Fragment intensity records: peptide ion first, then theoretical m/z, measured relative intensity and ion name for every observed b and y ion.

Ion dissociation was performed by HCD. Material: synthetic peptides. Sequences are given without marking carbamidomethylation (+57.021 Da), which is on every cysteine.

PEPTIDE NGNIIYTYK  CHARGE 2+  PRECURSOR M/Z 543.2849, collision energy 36
-----
Mz:147.113; RelativeIntensity:37; annotation:y1
Mz:172.072; RelativeIntensity:54; annotation:b2
Mz:286.115; RelativeIntensity:46; annotation:b3
Mz:310.176; RelativeIntensity:66; annotation:y2
Mz:399.199; RelativeIntensity:10; annotation:b4
Mz:411.224; RelativeIntensity:68; annotation:y3
Mz:512.283; RelativeIntensity:2; annotation:b5
Mz:574.287; RelativeIntensity:100; annotation:y4
Mz:687.371; RelativeIntensity:62; annotation:y5
Mz:800.455; RelativeIntensity:20; annotation:y6
Mz:914.498; RelativeIntensity:8; annotation:y7
Mz:971.520; RelativeIntensity:7; annotation:y8
-----

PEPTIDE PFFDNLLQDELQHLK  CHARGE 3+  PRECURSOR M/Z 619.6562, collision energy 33
-----
Mz:147.113; RelativeIntensity:19; annotation:y1
Mz:245.128; RelativeIntensity:38; annotation:b2
Mz:260.197; RelativeIntensity:18; annotation:y2
Mz:263.161; RelativeIntensity:1; annotation:y4++
Mz:319.703; RelativeIntensity:3; annotation:y5++
Mz:384.224; RelativeIntensity:3; annotation:y6++
Mz:392.197; RelativeIntensity:13; annotation:b3
Mz:397.256; RelativeIntensity:48; annotation:y3
Mz:441.738; RelativeIntensity:5; annotation:y7++
Mz:505.767; RelativeIntensity:7; annotation:y8++
Mz:507.224; RelativeIntensity:37; annotation:b4
Mz:525.314; RelativeIntensity:22; annotation:y4
Mz:562.309; RelativeIntensity:9; annotation:y9++
Mz:618.851; RelativeIntensity:2; annotation:y10++
Mz:621.267; RelativeIntensity:76; annotation:b5
Mz:638.398; RelativeIntensity:30; annotation:y5
Mz:675.872; RelativeIntensity:4; annotation:y11++
Mz:733.386; RelativeIntensity:7; annotation:y12++
Mz:734.351; RelativeIntensity:100; annotation:b6
Mz:767.441; RelativeIntensity:34; annotation:y6
Mz:799.386; RelativeIntensity:3; annotation:b13++
Mz:806.920; RelativeIntensity:15; annotation:y13++
Mz:847.435; RelativeIntensity:17; annotation:b7
Mz:880.454; RelativeIntensity:9; annotation:y14++
Mz:882.468; RelativeIntensity:83; annotation:y7
Mz:975.493; RelativeIntensity:7; annotation:b8
Mz:1010.527; RelativeIntensity:69; annotation:y8
Mz:1090.520; RelativeIntensity:5; annotation:b9
Mz:1123.611; RelativeIntensity:30; annotation:y9
Mz:1219.563; RelativeIntensity:2; annotation:b10
Mz:1236.695; RelativeIntensity:3; annotation:y10
Mz:1332.647; RelativeIntensity:2; annotation:b11
Mz:1465.765; RelativeIntensity:2; annotation:y12
-----

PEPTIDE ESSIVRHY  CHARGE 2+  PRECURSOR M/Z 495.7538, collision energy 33
-----
Mz:182.081; RelativeIntensity:22; annotation:y1
Mz:217.082; RelativeIntensity:8; annotation:b2
Mz:287.658; RelativeIntensity:5; annotation:y4++
Mz:304.114; RelativeIntensity:5; annotation:b3
Mz:319.140; RelativeIntensity:21; annotation:y2
Mz:344.200; RelativeIntensity:11; annotation:y5++
Mz:387.716; RelativeIntensity:24; annotation:y6++
Mz:405.217; RelativeIntensity:15; annotation:b7++
Mz:417.198; RelativeIntensity:2; annotation:b4
Mz:431.233; RelativeIntensity:24; annotation:y7++
Mz:475.241; RelativeIntensity:44; annotation:y3
Mz:574.310; RelativeIntensity:100; annotation:y4
Mz:672.367; RelativeIntensity:11; annotation:b6
Mz:687.394; RelativeIntensity:36; annotation:y5
Mz:774.426; RelativeIntensity:72; annotation:y6
Mz:809.426; RelativeIntensity:11; annotation:b7
Mz:861.458; RelativeIntensity:24; annotation:y7
-----

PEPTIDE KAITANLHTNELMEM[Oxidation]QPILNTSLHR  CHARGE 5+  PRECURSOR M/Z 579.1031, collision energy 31
-----
Mz:156.593; RelativeIntensity:2; annotation:y2++
Mz:175.119; RelativeIntensity:22; annotation:y1
Mz:200.139; RelativeIntensity:6; annotation:b2
Mz:243.133; RelativeIntensity:2; annotation:y6+++
Mz:307.174; RelativeIntensity:4; annotation:y5++
Mz:312.178; RelativeIntensity:16; annotation:y2
Mz:313.223; RelativeIntensity:6; annotation:b3
Mz:350.873; RelativeIntensity:12; annotation:y9+++
Mz:364.196; RelativeIntensity:3; annotation:y6++
Mz:414.271; RelativeIntensity:2; annotation:b4
Mz:420.738; RelativeIntensity:14; annotation:y7++
Mz:425.262; RelativeIntensity:20; annotation:y3
Mz:475.775; RelativeIntensity:5; annotation:b9++
Mz:477.280; RelativeIntensity:6; annotation:y8++
Mz:479.922; RelativeIntensity:1; annotation:b13+++
Mz:485.308; RelativeIntensity:1; annotation:b5
Mz:512.294; RelativeIntensity:25; annotation:y4
Mz:525.806; RelativeIntensity:77; annotation:y9++
Mz:529.266; RelativeIntensity:1; annotation:y13+++
Mz:532.796; RelativeIntensity:16; annotation:b10++
Mz:597.317; RelativeIntensity:100; annotation:b11++
Mz:599.351; RelativeIntensity:4; annotation:b6
Mz:613.342; RelativeIntensity:27; annotation:y5
Mz:653.859; RelativeIntensity:89; annotation:b12++
Mz:663.353; RelativeIntensity:9; annotation:y11++
Mz:712.435; RelativeIntensity:5; annotation:b7
Mz:719.380; RelativeIntensity:35; annotation:b13++
Mz:727.385; RelativeIntensity:48; annotation:y6
Mz:727.875; RelativeIntensity:3; annotation:y12++
Mz:760.389; RelativeIntensity:2; annotation:b20+++
Mz:783.901; RelativeIntensity:28; annotation:b14++
Mz:793.395; RelativeIntensity:2; annotation:y13++
Mz:840.469; RelativeIntensity:61; annotation:y7
Mz:849.494; RelativeIntensity:6; annotation:b8
Mz:857.419; RelativeIntensity:6; annotation:b15++
Mz:921.448; RelativeIntensity:2; annotation:b16++
Mz:950.542; RelativeIntensity:4; annotation:b9
Mz:953.553; RelativeIntensity:11; annotation:y8
Mz:1050.605; RelativeIntensity:19; annotation:y9
Mz:1193.627; RelativeIntensity:3; annotation:b11
Mz:1306.711; RelativeIntensity:3; annotation:b12
-----

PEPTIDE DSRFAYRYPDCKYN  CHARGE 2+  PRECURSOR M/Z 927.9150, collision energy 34
-----
Mz:133.061; RelativeIntensity:2; annotation:y1
Mz:203.066; RelativeIntensity:3; annotation:b2
Mz:296.124; RelativeIntensity:3; annotation:y2
Mz:359.167; RelativeIntensity:11; annotation:b3
Mz:424.219; RelativeIntensity:6; annotation:y3
Mz:448.722; RelativeIntensity:5; annotation:b7++
Mz:530.254; RelativeIntensity:2; annotation:b8++
Mz:577.273; RelativeIntensity:3; annotation:b5
Mz:578.780; RelativeIntensity:31; annotation:b9++
Mz:584.250; RelativeIntensity:12; annotation:y4
Mz:636.294; RelativeIntensity:81; annotation:b10++
Mz:716.309; RelativeIntensity:2; annotation:b11++
Mz:740.336; RelativeIntensity:5; annotation:b6
Mz:780.357; RelativeIntensity:14; annotation:b12++
Mz:796.329; RelativeIntensity:8; annotation:y6
Mz:826.886; RelativeIntensity:3; annotation:y12++
Mz:861.888; RelativeIntensity:81; annotation:b13++
Mz:870.402; RelativeIntensity:100; annotation:y13++
Mz:896.437; RelativeIntensity:3; annotation:b7
Mz:959.393; RelativeIntensity:3; annotation:y7
Mz:1115.494; RelativeIntensity:2; annotation:y8
Mz:1156.553; RelativeIntensity:3; annotation:b9
Mz:1271.580; RelativeIntensity:3; annotation:b10
Mz:1496.663; RelativeIntensity:2; annotation:y11
-----

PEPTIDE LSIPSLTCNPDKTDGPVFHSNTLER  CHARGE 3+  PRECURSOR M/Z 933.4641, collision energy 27
-----
Mz:175.119; RelativeIntensity:5; annotation:y1
Mz:201.123; RelativeIntensity:14; annotation:b2
Mz:428.717; RelativeIntensity:5; annotation:y7++
Mz:502.251; RelativeIntensity:5; annotation:y8++
Mz:600.312; RelativeIntensity:5; annotation:y10++
Mz:628.823; RelativeIntensity:49; annotation:y11++
Mz:719.368; RelativeIntensity:11; annotation:y6
Mz:800.908; RelativeIntensity:5; annotation:y14++
Mz:856.427; RelativeIntensity:14; annotation:y7
Mz:906.947; RelativeIntensity:16; annotation:y16++
Mz:963.969; RelativeIntensity:5; annotation:y17++
Mz:1003.496; RelativeIntensity:8; annotation:y8
Mz:1043.984; RelativeIntensity:14; annotation:y18++
Mz:1094.508; RelativeIntensity:22; annotation:y19++
Mz:1151.050; RelativeIntensity:8; annotation:y20++
Mz:1194.566; RelativeIntensity:14; annotation:y21++
Mz:1243.092; RelativeIntensity:100; annotation:y22++
Mz:1256.638; RelativeIntensity:11; annotation:y11
Mz:1542.747; RelativeIntensity:8; annotation:b14
-----

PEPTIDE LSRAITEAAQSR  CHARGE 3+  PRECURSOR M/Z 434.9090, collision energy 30
-----
Mz:175.119; RelativeIntensity:10; annotation:y1
Mz:195.608; RelativeIntensity:2; annotation:y3++
Mz:201.123; RelativeIntensity:3; annotation:b2
Mz:214.634; RelativeIntensity:2; annotation:b4++
Mz:231.127; RelativeIntensity:7; annotation:y4++
Mz:262.151; RelativeIntensity:30; annotation:y2
Mz:266.646; RelativeIntensity:3; annotation:y5++
Mz:271.176; RelativeIntensity:3; annotation:b5++
Mz:321.700; RelativeIntensity:5; annotation:b6++
Mz:357.224; RelativeIntensity:8; annotation:b3
Mz:386.222; RelativeIntensity:6; annotation:b7++
Mz:390.210; RelativeIntensity:70; annotation:y3
Mz:421.740; RelativeIntensity:4; annotation:b8++
Mz:428.262; RelativeIntensity:19; annotation:b4
Mz:461.247; RelativeIntensity:100; annotation:y4
Mz:532.284; RelativeIntensity:99; annotation:y5
Mz:541.346; RelativeIntensity:42; annotation:b5
Mz:551.802; RelativeIntensity:5; annotation:y10++
Mz:595.318; RelativeIntensity:33; annotation:y11++
Mz:642.393; RelativeIntensity:23; annotation:b6
Mz:661.326; RelativeIntensity:43; annotation:y6
Mz:762.374; RelativeIntensity:13; annotation:y7
Mz:771.436; RelativeIntensity:47; annotation:b7
Mz:842.473; RelativeIntensity:15; annotation:b8
-----

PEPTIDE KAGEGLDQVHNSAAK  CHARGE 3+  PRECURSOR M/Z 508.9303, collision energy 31
-----
Mz:147.113; RelativeIntensity:41; annotation:y1
Mz:200.139; RelativeIntensity:16; annotation:b2
Mz:218.150; RelativeIntensity:23; annotation:y2
Mz:257.161; RelativeIntensity:2; annotation:b3
Mz:289.187; RelativeIntensity:8; annotation:y3
Mz:314.164; RelativeIntensity:38; annotation:y6++
Mz:336.172; RelativeIntensity:7; annotation:b7++
Mz:363.698; RelativeIntensity:8; annotation:y7++
Mz:376.219; RelativeIntensity:16; annotation:y4
Mz:386.203; RelativeIntensity:7; annotation:b4
Mz:427.728; RelativeIntensity:8; annotation:y8++
Mz:443.225; RelativeIntensity:7; annotation:b5
Mz:485.241; RelativeIntensity:13; annotation:y9++
Mz:490.262; RelativeIntensity:49; annotation:y5
Mz:518.265; RelativeIntensity:13; annotation:b10++
Mz:541.783; RelativeIntensity:7; annotation:y10++
Mz:556.309; RelativeIntensity:13; annotation:b6
Mz:570.294; RelativeIntensity:38; annotation:y11++
Mz:575.286; RelativeIntensity:21; annotation:b11++
Mz:618.802; RelativeIntensity:29; annotation:b12++
Mz:627.321; RelativeIntensity:100; annotation:y6
Mz:634.815; RelativeIntensity:10; annotation:y12++
Mz:654.321; RelativeIntensity:41; annotation:b13++
Mz:663.326; RelativeIntensity:61; annotation:y13++
Mz:671.336; RelativeIntensity:38; annotation:b7
Mz:689.839; RelativeIntensity:31; annotation:b14++
Mz:698.844; RelativeIntensity:95; annotation:y14++
Mz:726.389; RelativeIntensity:29; annotation:y7
Mz:799.394; RelativeIntensity:28; annotation:b8
Mz:854.448; RelativeIntensity:15; annotation:y8
Mz:898.463; RelativeIntensity:18; annotation:b9
Mz:969.475; RelativeIntensity:28; annotation:y9
Mz:1035.522; RelativeIntensity:3; annotation:b10
Mz:1082.559; RelativeIntensity:3; annotation:y10
Mz:1139.580; RelativeIntensity:7; annotation:y11
-----

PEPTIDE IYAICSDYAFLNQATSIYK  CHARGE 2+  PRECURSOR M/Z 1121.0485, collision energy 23
-----
Mz:147.113; RelativeIntensity:12; annotation:y1
Mz:277.155; RelativeIntensity:27; annotation:b2
Mz:310.176; RelativeIntensity:56; annotation:y2
Mz:348.192; RelativeIntensity:100; annotation:b3
Mz:423.260; RelativeIntensity:16; annotation:y3
Mz:461.276; RelativeIntensity:37; annotation:b4
Mz:510.292; RelativeIntensity:39; annotation:y4
Mz:611.340; RelativeIntensity:28; annotation:y5
Mz:621.307; RelativeIntensity:24; annotation:b5
Mz:682.377; RelativeIntensity:27; annotation:y6
Mz:708.339; RelativeIntensity:9; annotation:b6
Mz:810.436; RelativeIntensity:24; annotation:y7
Mz:823.365; RelativeIntensity:29; annotation:b7
Mz:890.914; RelativeIntensity:10; annotation:y15++
Mz:924.479; RelativeIntensity:88; annotation:y8
Mz:947.456; RelativeIntensity:25; annotation:y16++
Mz:982.975; RelativeIntensity:23; annotation:y17++
Mz:986.429; RelativeIntensity:28; annotation:b8
Mz:1037.563; RelativeIntensity:69; annotation:y9
Mz:1057.466; RelativeIntensity:43; annotation:b9
Mz:1064.506; RelativeIntensity:8; annotation:y18++
Mz:1184.631; RelativeIntensity:84; annotation:y10
Mz:1204.534; RelativeIntensity:30; annotation:b10
Mz:1255.668; RelativeIntensity:57; annotation:y11
Mz:1317.618; RelativeIntensity:17; annotation:b11
Mz:1418.731; RelativeIntensity:19; annotation:y12
Mz:1431.661; RelativeIntensity:4; annotation:b12
Mz:1533.758; RelativeIntensity:11; annotation:y13
Mz:1559.720; RelativeIntensity:5; annotation:b13
Mz:1620.790; RelativeIntensity:17; annotation:y14
Mz:1630.757; RelativeIntensity:2; annotation:b14
Mz:1731.805; RelativeIntensity:3; annotation:b15
Mz:1780.821; RelativeIntensity:17; annotation:y15
-----

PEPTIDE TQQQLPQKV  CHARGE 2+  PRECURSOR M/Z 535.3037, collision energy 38
-----
Mz:230.114; RelativeIntensity:48; annotation:b2
Mz:246.181; RelativeIntensity:59; annotation:y2
Mz:358.172; RelativeIntensity:14; annotation:b3
Mz:374.240; RelativeIntensity:7; annotation:y3
Mz:471.293; RelativeIntensity:100; annotation:y4
Mz:486.231; RelativeIntensity:11; annotation:b4
Mz:584.377; RelativeIntensity:15; annotation:y5
Mz:599.315; RelativeIntensity:5; annotation:b5
Mz:712.435; RelativeIntensity:3; annotation:y6
Mz:840.494; RelativeIntensity:8; annotation:y7
Mz:952.521; RelativeIntensity:1; annotation:b8
-----